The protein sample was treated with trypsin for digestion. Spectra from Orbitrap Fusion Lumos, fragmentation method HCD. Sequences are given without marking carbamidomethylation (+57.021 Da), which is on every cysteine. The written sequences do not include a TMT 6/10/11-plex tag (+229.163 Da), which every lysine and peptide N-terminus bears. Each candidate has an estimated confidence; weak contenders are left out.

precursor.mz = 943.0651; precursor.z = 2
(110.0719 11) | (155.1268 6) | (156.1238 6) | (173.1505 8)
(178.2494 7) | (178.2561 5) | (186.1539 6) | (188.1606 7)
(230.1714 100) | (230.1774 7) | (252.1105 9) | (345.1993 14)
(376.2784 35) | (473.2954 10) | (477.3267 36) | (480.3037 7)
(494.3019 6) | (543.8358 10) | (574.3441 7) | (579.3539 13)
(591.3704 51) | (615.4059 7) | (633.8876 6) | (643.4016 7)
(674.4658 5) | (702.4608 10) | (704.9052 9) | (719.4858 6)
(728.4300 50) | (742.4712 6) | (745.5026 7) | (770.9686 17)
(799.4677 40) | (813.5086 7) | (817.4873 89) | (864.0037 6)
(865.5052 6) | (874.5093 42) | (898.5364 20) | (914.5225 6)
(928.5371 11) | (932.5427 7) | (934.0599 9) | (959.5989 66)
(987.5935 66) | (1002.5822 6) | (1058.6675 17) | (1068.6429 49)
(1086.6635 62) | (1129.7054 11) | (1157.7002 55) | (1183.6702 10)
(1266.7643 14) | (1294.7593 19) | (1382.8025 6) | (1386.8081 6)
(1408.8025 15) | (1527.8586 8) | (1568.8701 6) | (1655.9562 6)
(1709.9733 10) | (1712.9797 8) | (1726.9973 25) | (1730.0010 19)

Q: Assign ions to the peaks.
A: 376.2784 is y1 +K | 477.3267 is y2 +T | 591.3704 is y3 +N | 728.4300 is y4 +H | 799.4677 is y5 +A | 898.5364 is y6 +V | 1068.6429 is y8 +GI | 1183.6702 is y9 +D | 770.9686 is y10^2 +K | 345.1993 is b1 +D | 702.4608 is b2 +K | 817.4873 is b3 +D | 874.5093 is b4 +G | 987.5935 is b5 +I | 494.3019 is b5^2 | 1086.6635 is b6 +V | 543.8358 is b6^2 | 1157.7002 is b7 +A | 579.3539 is b7^2 | 1294.7593 is b8 +H | 1408.8025 is b9 +N | 704.9052 is b9^2 | 574.3441 is y3-17 | 674.4658 is a2 | 959.5989 is a5 | 1058.6675 is a6 | 1129.7054 is a7 | 1266.7643 is a8 | 934.0599 is parent-18^2 | 252.1105 is internal HN | 473.2954 is internal KD | 643.4016 is internal KDGI | 110.0719 is Imm-H | 230.1714 is tag ion

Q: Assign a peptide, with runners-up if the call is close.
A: DKDGIVAHNTK
Est. probability: 99%

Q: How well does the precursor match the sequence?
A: The theoretical m/z is 943.0591, which gives an error of +6.3 ppm.